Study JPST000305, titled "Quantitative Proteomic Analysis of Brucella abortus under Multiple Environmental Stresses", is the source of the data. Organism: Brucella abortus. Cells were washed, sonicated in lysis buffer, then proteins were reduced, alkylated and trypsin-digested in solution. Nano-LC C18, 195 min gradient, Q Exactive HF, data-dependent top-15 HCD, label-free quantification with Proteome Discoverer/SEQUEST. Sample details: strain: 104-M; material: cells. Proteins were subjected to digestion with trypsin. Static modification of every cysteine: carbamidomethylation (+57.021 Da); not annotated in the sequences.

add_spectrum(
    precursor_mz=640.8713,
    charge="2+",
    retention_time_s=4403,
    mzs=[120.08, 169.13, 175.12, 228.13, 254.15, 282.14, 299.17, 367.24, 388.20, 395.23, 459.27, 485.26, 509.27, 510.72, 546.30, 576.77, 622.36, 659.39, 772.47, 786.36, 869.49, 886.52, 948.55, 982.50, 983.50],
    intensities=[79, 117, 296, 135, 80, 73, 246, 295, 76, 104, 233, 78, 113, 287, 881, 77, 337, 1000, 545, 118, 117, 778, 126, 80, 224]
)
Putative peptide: (pyro)-QVALNLLSNAVR
Confidence in the match: 99%
Other possibilities: none in contention
Monoisotopic mass: 1279.7248 Da; Precursor error: +2.5 ppm; Intensity explained: 81%; Bonds covered: 7 of 11; From protein: Cell-division control histidine kinase PdhS (pdhS, Q57BR6); Position in protein: 917-928; Residues whose order the peaks leave open: Q1-A3, N9-V11
Fragment matches: y6 = 659.39 | y5 = 546.30 | y8 = 886.52 | y7 = 772.47 | b6 = 622.36 | y1 = 175.12 | a4 = 367.24 | internal ALN = 299.17 | y4 = 459.27 | internal LN = 228.13 | y8-NH3 = 869.49 | b5 = 509.27 | b4 = 395.23 | a3 = 254.15 | b3 = 282.14